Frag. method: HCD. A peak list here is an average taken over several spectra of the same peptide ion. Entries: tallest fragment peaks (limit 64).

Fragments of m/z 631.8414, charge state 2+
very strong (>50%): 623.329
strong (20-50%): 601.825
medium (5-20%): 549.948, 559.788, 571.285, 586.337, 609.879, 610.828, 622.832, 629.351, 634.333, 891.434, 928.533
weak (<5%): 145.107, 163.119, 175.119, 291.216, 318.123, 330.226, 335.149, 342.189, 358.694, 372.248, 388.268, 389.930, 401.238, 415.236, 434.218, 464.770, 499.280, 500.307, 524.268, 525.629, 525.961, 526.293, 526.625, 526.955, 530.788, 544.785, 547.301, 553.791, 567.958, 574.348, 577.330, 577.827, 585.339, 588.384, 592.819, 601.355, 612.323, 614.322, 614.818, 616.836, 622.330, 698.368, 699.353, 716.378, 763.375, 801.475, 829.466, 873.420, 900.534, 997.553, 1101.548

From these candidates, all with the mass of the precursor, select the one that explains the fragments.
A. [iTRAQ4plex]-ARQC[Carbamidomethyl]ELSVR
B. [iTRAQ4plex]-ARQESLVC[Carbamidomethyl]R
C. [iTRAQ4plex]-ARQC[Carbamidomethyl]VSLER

Select B ([iTRAQ4plex]-ARQESLVC[Carbamidomethyl]R). Series b and y, matched ions: 7 for A, 18 for B and 7 for C.

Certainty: confident, 99%
Peak annotations: [(175.119, "y1"), (335.149, "y2"), (434.218, "y3"), (547.301, "y4"), (634.333, "y5"), (763.375, "y6"), (891.434, "y7"), (524.268, "y8++"), (372.248, "b2"), (500.307, "b3"), (629.351, "b4"), (716.378, "b5"), (358.694, "b5++"), (829.466, "b6"), (415.236, "b6++"), (928.533, "b7"), (464.770, "b7++"), (544.785, "b8++"), (318.123, "y2-NH3"), (873.420, "y7-H2O"), (612.323, "b4-NH3"), (698.368, "b5-H2O"), (699.353, "b5-NH3"), (601.355, "a4"), (801.475, "a6"), (900.534, "a7"), (622.832, "p-H2O++"), (623.329, "p-NH3++"), (145.107, "tag ion")]